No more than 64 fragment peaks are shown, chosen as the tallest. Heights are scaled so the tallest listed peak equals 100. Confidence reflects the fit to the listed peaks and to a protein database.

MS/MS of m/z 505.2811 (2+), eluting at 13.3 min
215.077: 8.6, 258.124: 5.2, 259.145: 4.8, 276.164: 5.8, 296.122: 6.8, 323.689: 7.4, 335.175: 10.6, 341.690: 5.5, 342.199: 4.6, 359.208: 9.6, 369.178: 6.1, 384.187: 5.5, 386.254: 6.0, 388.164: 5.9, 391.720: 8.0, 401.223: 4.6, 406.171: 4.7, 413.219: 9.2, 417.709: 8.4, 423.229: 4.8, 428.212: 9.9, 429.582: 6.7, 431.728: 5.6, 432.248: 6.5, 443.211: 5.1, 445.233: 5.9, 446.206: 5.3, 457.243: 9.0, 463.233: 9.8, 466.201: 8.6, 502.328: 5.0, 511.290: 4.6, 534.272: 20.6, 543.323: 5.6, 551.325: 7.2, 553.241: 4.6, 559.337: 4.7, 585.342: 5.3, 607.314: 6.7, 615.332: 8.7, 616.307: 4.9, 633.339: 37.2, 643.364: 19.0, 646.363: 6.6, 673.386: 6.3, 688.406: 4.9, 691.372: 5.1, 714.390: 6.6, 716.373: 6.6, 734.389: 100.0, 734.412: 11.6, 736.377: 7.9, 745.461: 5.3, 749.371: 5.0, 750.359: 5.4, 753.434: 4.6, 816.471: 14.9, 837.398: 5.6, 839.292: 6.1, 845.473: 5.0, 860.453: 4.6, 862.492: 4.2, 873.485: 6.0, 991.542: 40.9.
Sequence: FKTVAQGMK 99%
Modifications: none | Elemental formula: C45H76N12O12S | Error: +5.0 ppm | Share of listed intensity explained: 38% | Bonds covered: 6 of 8 | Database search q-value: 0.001 | From protein: Leu/Ile/Val-binding protein homolog 4 (BruAb2_0024, Q57A58) | Position in protein: 159-167 | Taxon: Brucella abortus | Measured neutral mass: 1008.548 Da
Peak assignments:
215.077: 8.6 ?, 258.124: 5.2 ?, 259.145: 4.8 b2-NH3+, 276.164: 5.8 ?, 296.122: 6.8 ?, 323.689: 7.4 ?, 335.175: 10.6 y3+, 341.690: 5.5 ?, 342.199: 4.6 ?, 359.208: 9.6 b3-H2O+, 369.178: 6.1 ?, 384.187: 5.5 ?, 386.254: 6.0 ?, 388.164: 5.9 internal AQGM, 391.720: 8.0 ?, 401.223: 4.6 ?, 406.171: 4.7 ?, 413.219: 9.2 ?, 417.709: 8.4 ?, 423.229: 4.8 ?, 428.212: 9.9 ?, 429.582: 6.7 ?, 431.728: 5.6 ?, 432.248: 6.5 ?, 443.211: 5.1 ?, 445.233: 5.9 ?, 446.206: 5.3 y4-NH3+, 457.243: 9.0 ?, 463.233: 9.8 y4+, 466.201: 8.6 ?, 502.328: 5.0 ?, 511.290: 4.6 ?, 534.272: 20.6 y5+, 543.323: 5.6 ?, 551.325: 7.2 ?, 553.241: 4.6 ?, 559.337: 4.7 ?, 585.342: 5.3 ?, 607.314: 6.7 ?, 615.332: 8.7 ?, 616.307: 4.9 y6-NH3+, 633.339: 37.2 y6+, 643.364: 19.0 ?, 646.363: 6.6 ?, 673.386: 6.3 ?, 688.406: 4.9 ?, 691.372: 5.1 ?, 714.390: 6.6 b7-H2O+, 716.373: 6.6 y7-H2O+, 734.389: 100.0 y7+, 734.412: 11.6 ?, 736.377: 7.9 ?, 745.461: 5.3 ?, 749.371: 5.0 ?, 750.359: 5.4 ?, 753.434: 4.6 ?, 816.471: 14.9 ?, 837.398: 5.6 ?, 839.292: 6.1 ?, 845.473: 5.0 ?, 860.453: 4.6 ?, 862.492: 4.2 y8+, 873.485: 6.0 ?, 991.542: 40.9 ?.

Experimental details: The sample under study is from Brucella abortus. Sample conditions: material: cell lysate; extract: Strep-tag affinity pull-down of MpcA (MagStrep XT beads). Protease: trypsin. Instrument of acquisition: timsTOF Pro.